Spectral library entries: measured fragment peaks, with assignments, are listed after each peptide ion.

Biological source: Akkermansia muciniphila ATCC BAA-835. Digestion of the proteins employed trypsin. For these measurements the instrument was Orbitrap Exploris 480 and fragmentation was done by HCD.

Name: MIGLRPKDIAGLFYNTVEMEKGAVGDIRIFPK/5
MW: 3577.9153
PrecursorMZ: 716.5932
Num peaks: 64
104.053 26 imm M
120.081 27 imm F
129.102 23 y1-H2O+
136.076 20 imm Y
143.118 8
172.115 18
201.124 7 int TV
217.137 100 a2+
244.166 16 y2+
245.132 19 b2+
283.144 9
387.255 94 y6++
456.257 7 b8++
498.805 6
511.310 7
530.348 9 int IRIF
534.321 7
548.321 8 b10++
571.341 13 b5+
586.845 13 y11++
619.377 13
633.374 10 b12++
650.889 16 y12++
667.387 7
668.692 8 y18+++
669.024 12 y18+++ isotope
693.409 7
706.904 12 b13++
707.405 12 b13++ isotope
713.389 10
713.575 7
723.048 18 y19+++
772.069 17 y20+++
773.523 13
780.472 14
780.932 15 y14++
781.434 17 y14++ isotope
781.922 7
829.108 11
830.453 11
830.705 8
834.460 15
834.708 32
834.957 38
836.447 6
837.458 6
845.455 46 b15++
851.512 21
852.783 7
862.980 9
886.986 8 b16-H2O++
894.988 19 y16++
908.534 7
911.513 11 b8+
936.493 11
945.523 34 b17++
946.013 20
994.015 8 y18-NH3++
1002.533 39 y18++
1021.625 13
1075.562 8 b19++
1084.070 28 y19++
1157.602 15 y20++
1172.681 11 y11+
Conf.: 99%

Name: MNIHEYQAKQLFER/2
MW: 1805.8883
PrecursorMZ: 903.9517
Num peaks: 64
100.442 10
100.489 5
100.498 16
100.554 6
104.053 6 imm M
110.071 51 imm H
175.119 25 y1+
201.070 4
223.156 5 int IH-CO
239.114 5 int HE-CO
246.091 59 b2+
249.099 4 int HE-H2O
251.149 8 int IH
267.109 20 int HE
304.161 9 y2+
359.177 9 b3+
380.192 7 int IHE
393.188 5
451.225 21
468.239 29 a4+
496.233 47 b4+
522.230 4
558.234 4 int HEYQ
564.313 17 y4+
597.281 14 a5+
625.276 54 b5+
656.339 9 y10++
692.372 24 y5+
715.865 5 y11-H2O++
716.354 7 y11-NH3++
724.867 91 y11++
725.369 100 y11++ isotope
760.341 6 a6+
772.905 4
781.410 29 y12++
781.910 36 y12++ isotope
788.339 23 b6+
805.363 4
820.469 26 y6+
829.911 5 y13-NH3++
830.420 6 y13-NH3++ isotope
838.431 14 y13++
838.931 19 y13++ isotope
843.922 12
844.415 15
886.441 5
886.940 6
891.505 42 y7+
894.950 12 precursor-H2O++
895.444 36 precursor-NH3++
916.400 13 b7+
987.440 11 b8+
1002.552 6
1019.563 44 y8+
1115.533 7 b9+
1165.604 5 y9-NH3+
1182.626 96 y9+
1293.662 4 y10-H2O+
1294.647 7 y10-NH3+
1311.670 78 y10+
1356.687 4
1448.730 34 y11+
1561.818 4 y12+
1633.810 5
Conf.: 99%